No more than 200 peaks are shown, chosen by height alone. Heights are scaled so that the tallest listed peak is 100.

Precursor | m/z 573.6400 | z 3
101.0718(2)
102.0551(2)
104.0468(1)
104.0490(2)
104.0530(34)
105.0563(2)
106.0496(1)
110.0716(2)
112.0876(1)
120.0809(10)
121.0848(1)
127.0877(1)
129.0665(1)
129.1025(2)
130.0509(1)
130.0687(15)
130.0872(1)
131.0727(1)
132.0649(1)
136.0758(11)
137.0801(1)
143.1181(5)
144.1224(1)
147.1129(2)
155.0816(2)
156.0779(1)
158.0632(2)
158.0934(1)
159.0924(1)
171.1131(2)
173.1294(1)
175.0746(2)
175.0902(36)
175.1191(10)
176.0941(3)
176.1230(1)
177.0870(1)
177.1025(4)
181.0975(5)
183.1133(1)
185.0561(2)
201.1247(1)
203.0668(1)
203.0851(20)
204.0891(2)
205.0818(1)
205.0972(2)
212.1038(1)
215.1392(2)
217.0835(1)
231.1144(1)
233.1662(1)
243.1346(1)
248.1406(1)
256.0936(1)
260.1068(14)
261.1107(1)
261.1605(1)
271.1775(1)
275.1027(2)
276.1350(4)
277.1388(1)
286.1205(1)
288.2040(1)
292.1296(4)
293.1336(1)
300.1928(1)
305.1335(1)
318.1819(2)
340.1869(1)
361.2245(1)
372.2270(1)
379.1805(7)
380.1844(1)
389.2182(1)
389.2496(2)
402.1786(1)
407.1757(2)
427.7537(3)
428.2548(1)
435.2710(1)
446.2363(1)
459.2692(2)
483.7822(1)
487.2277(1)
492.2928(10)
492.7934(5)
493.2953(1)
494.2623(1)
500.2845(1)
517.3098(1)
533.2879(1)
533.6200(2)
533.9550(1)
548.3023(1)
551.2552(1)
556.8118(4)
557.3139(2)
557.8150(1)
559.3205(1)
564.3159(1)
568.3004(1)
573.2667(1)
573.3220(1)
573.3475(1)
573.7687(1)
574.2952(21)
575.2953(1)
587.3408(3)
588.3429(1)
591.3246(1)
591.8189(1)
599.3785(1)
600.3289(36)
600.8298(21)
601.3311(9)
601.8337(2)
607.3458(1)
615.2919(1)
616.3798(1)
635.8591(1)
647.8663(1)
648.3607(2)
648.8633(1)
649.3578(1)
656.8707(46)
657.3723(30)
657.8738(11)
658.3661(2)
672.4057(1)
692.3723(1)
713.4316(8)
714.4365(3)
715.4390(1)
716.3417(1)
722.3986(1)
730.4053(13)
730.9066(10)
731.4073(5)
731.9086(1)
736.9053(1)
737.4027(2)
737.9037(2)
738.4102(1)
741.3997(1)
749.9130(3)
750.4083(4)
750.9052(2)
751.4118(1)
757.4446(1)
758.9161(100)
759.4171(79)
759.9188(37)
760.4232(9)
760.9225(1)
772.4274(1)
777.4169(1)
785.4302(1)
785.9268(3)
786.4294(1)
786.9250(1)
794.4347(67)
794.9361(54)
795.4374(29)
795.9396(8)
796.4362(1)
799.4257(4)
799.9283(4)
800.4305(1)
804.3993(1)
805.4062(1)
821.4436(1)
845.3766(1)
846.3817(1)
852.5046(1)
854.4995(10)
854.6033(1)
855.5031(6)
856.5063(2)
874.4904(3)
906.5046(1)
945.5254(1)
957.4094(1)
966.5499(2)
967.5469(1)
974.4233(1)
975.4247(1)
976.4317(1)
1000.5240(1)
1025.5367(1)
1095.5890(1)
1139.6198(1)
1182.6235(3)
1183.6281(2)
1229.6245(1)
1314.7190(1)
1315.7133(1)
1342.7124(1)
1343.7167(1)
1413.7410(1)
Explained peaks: [(175.1191, "y1"), (288.2040, "y2"), (389.2496, "y3"), (517.3098, "y4"), (616.3798, "y5"), (713.4316, "y6"), (435.2710, "y7++"), (492.2928, "y8++"), (556.8118, "y9++"), (600.3289, "y10++"), (656.8707, "y11++"), (730.4053, "y12++"), (758.9161, "y13++"), (794.4347, "y14++"), (203.0851, "b2"), (260.1068, "b3"), (407.1757, "b4"), (158.0934, "y1-NH3"), (271.1775, "y2-NH3"), (372.2270, "y3-NH3"), (500.2845, "y4-NH3"), (852.5046, "y7-NH3"), (966.5499, "y8-NH3"), (483.7822, "y8-NH3++"), (1095.5890, "y9-NH3"), (548.3023, "y9-NH3++"), (1182.6235, "y10-NH3"), (591.3246, "y10-H2O++"), (591.8189, "y10-NH3++"), (647.8663, "y11-H2O++"), (648.3607, "y11-NH3++"), (749.9130, "y13-H2O++"), (750.4083, "y13-NH3++"), (785.4302, "y14-H2O++"), (785.9268, "y14-NH3++"), (175.0902, "a2"), (379.1805, "a4"), (129.0665, "internal AG"), (173.1294, "internal LS-CO"), (177.1025, "internal GF-CO"), (183.1133, "internal LS-H2O"), (201.1247, "internal LS"), (205.0972, "internal GF"), (215.1392, "internal TL"), (217.0835, "internal SE"), (233.1662, "internal FL-CO"), (261.1605, "internal FL"), (276.1350, "internal AGF"), (318.1819, "internal GFL"), (389.2182, "internal AGFL"), (487.2277, "internal SENR"), (101.0718, "imm Q"), (102.0551, "imm E"), (104.0530, "imm M"), (112.0876, "imm R-NH3"), (120.0809, "imm F"), (105.0563, "imm M isotope"), (121.0848, "imm F isotope"), (176.0941, "a2 isotope"), (176.1230, "y1 isotope"), (204.0891, "b2 isotope"), (261.1107, "b3 isotope"), (277.1388, "internal AGF isotope"), (380.1844, "a4 isotope"), (492.7934, "y8++ isotope"), (493.2953, "y8++ 2nd isotope"), (557.3139, "y9++ isotope"), (557.8150, "y9++ 2nd isotope"), (600.8298, "y10++ isotope"), (601.3311, "y10++ 2nd isotope"), (601.8337, "y10++ 3rd isotope"), (648.8633, "y11-NH3++ isotope"), (657.3723, "y11++ isotope"), (657.8738, "y11++ 2nd isotope"), (714.4365, "y6 isotope"), (715.4390, "y6 2nd isotope"), (730.9066, "y12++ isotope"), (731.4073, "y12++ 2nd isotope"), (731.9086, "y12++ 3rd isotope"), (750.9052, "y13-NH3++ isotope"), (751.4118, "y13-NH3++ 2nd isotope"), (759.4171, "y13++ isotope"), (759.9188, "y13++ 2nd isotope"), (760.4232, "y13++ 3rd isotope"), (786.4294, "y14-NH3++ isotope"), (786.9250, "y14-NH3++ 2nd isotope"), (794.9361, "y14++ isotope"), (795.4374, "y14++ 2nd isotope"), (795.9396, "y14++ 3rd isotope"), (967.5469, "y8-NH3 isotope"), (1183.6281, "y10-NH3 isotope")]
Putative peptide: MAGFLSENRPVQTLR
Est. probability: 99%
Other contenders: -
Molecular formula: C74H123N23O22S; Error: +2.8 ppm; Neutral mass: 1717.898 Da

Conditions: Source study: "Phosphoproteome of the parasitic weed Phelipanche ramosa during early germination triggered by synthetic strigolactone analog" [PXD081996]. Sample details: organism: Phelipanche ramosa; material: seeds. Peptides were generated by digestion with trypsin. These are HCD spectra acquired on Orbitrap Exploris 240.